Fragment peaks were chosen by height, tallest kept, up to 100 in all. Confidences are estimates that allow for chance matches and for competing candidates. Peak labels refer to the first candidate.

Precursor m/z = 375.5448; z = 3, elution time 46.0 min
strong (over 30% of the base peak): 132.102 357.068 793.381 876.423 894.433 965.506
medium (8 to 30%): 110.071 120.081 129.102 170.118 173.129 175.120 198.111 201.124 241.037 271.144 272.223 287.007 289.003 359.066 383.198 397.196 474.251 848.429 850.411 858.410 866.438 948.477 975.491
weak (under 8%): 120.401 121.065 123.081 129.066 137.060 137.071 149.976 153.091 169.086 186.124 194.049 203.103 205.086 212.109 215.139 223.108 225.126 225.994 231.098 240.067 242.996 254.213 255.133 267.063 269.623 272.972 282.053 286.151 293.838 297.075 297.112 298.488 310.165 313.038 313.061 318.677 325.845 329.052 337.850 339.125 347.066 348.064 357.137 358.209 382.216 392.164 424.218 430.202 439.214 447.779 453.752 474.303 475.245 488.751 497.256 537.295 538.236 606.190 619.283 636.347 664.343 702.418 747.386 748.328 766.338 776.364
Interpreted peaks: 132.10 [y1], 474.30 [y4], 702.42 [y6], 286.15 [b2], 212.11 [b3++], 538.24 [b4], 269.62 [b4++], 453.75 [b7++], 497.26 [b8++], 201.12 [y2-H2O], 203.10 [b3-H2O++], 488.75 [b8-NH3++], 110.07 [H immonium]
Best match: REHDIRVSL
Confidence: 90%
Alternative assignments: none in contention
Theoretical neutral mass: 1123.6098 Da
Explained intensity: 12%
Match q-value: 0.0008
Stretches of unproven order: R1-E2, R6-V7

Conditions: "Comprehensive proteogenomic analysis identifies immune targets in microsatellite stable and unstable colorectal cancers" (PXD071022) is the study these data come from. Taxonomy: Homo sapiens. Sample details: material: primary tumor tissue (colon); clinical group: colorectal adenocarcinoma; extract: HLA class I peptides (W6/32 immunoprecipitation). The peptides went into the measurement without being digested by a protease. Spectra from Orbitrap Ascend.